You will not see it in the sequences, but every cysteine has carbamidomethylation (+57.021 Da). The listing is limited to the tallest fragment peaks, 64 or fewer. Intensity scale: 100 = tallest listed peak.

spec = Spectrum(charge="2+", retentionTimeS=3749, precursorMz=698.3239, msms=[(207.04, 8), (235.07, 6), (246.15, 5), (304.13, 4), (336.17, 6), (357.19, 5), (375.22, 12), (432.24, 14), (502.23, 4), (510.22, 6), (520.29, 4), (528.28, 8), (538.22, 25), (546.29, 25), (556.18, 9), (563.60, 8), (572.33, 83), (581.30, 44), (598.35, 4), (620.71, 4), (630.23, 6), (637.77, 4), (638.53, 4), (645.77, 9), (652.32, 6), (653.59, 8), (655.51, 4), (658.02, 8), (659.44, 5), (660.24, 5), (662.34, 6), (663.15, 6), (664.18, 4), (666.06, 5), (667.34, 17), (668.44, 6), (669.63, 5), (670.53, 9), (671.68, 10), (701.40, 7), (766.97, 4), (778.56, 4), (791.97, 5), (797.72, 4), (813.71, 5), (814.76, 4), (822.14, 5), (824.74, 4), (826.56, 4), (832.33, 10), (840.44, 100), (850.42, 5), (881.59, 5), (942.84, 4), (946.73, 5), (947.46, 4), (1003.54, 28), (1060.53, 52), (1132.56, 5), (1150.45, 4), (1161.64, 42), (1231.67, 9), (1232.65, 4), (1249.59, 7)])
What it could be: {"SFTGYYMNWVK": "almost certain, 99%"}
Formula: C67H90N14O17S
Mass error: +0.2 ppm
Explained intensity: 71%
Bond coverage: 8 of 10
Protein's organism: Mus musculus
Specificity: one end was not made by the enzyme
Order taken from the database: S1-F2, Y6-M7
Peak assignments:
246.15  y2 +VK
432.24  y3 +W
546.29  y4 +N
840.44  y6 +YM
1003.54  y7 +Y
502.23  y7^2
1060.53  y8 +G
1161.64  y9 +T
581.30  y9^2
235.07  b2 +SF
336.17  b3 +T
556.18  b5 +GY
850.42  b7 +YM
1150.45  b9 +NW
1249.59  b10 +V
572.33  y9-18^2
645.77  y10-18^2
375.22  b4-18
538.22  b5-18
701.40  b6-18
832.33  b7-18
947.46  b8-17
1132.56  b9-18
1231.67  b10-18
207.04  a2

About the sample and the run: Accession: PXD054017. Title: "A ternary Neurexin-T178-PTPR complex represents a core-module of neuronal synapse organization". The study covers Mus musculus and Rattus norvegicus. Recorded for this sample: material: brain membrane fraction; genotype: HA-CBLN1 knock-in; treatment: affinity purification with anti-HA-CBLN1; method: Orbitrap Elite, CID top10. enzyme=trypsin. Low-resolution MS/MS; allow 0.5 m/z on fragment masses.